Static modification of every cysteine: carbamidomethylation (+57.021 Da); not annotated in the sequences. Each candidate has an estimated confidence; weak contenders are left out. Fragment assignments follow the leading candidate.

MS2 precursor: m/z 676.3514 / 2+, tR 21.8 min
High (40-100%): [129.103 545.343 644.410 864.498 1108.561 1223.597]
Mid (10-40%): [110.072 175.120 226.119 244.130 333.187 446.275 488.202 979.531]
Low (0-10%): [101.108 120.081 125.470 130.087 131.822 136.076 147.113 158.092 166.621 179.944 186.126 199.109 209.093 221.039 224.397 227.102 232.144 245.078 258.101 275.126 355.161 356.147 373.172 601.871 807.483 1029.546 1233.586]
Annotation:
175.120 y1
232.144 y2
333.187 y3
446.275 y4
545.343 y5
644.410 y6
807.483 y7
864.498 y8
979.531 y9
1108.561 y10
1223.597 y11
244.130 b2
373.172 b3
488.202 b4
158.092 y1-NH3
226.119 b2-H2O
227.102 b2-NH3
355.161 b3-H2O
356.147 b3-NH3
101.108 a1
245.078 internal DE
136.076 Y immonium
ID: KDEDGYVVITGR (99%)
Modifications: none | Monoisotopic mass: 1350.6779 Da | Precursor error: +7.6 ppm | Explained intensity: 71% | Bond coverage: 11 of 11 | Source protein: Peroxisomal-coenzyme A synthetase (SMACR_05543, A0A8S9A068) | Position in protein: 383-394 | Protein's organism: Sordaria macrospora | Residues whose order the peaks leave open: none

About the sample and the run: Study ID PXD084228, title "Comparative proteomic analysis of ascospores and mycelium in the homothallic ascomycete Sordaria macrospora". Taxonomy: Sordaria macrospora. Experimental condition: genotype: wild type; medium: SWG medium. Proteins were proteolysed with trypsin. Fragmentation by HCD; spectra measured on Q Exactive HF.